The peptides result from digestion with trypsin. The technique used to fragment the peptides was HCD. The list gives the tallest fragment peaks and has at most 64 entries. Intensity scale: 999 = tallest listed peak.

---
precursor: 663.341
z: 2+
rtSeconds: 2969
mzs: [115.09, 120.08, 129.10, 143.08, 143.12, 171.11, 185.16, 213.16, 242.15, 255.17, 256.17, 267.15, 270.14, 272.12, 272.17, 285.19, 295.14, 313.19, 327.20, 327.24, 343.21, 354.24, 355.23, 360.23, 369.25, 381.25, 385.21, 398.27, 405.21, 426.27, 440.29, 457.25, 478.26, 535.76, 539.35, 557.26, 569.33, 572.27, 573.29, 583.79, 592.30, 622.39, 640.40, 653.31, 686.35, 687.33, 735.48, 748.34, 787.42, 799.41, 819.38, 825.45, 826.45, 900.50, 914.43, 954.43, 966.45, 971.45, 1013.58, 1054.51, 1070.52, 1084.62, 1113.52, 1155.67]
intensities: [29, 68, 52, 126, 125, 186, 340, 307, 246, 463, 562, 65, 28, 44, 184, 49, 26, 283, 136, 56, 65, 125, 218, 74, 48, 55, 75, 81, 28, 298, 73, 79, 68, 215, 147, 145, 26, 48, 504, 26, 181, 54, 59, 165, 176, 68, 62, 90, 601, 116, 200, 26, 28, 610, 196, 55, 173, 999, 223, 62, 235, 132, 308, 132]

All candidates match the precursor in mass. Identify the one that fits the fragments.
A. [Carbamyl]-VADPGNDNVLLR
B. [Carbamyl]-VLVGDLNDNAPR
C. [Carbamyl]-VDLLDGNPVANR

Chosen: B ([Carbamyl]-VLVGDLNDNAPR).

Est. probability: 99%
Peak identities: y2 = 272.17, y3 = 343.21, y4 = 457.25, y5 = 572.27, y7 = 799.41, y8 = 914.43, y9 = 971.45, y10 = 1070.52, y10++ = 535.76, y11++ = 592.30, b1 = 143.08, b2 = 256.17, b3 = 355.23, b10 = 1054.51, y9-NH3 = 954.43, y11-NH3++ = 583.79, b9-NH3 = 966.45, a1 = 115.09, a3 = 327.24, internal VGD = 272.12, internal LVGD = 385.21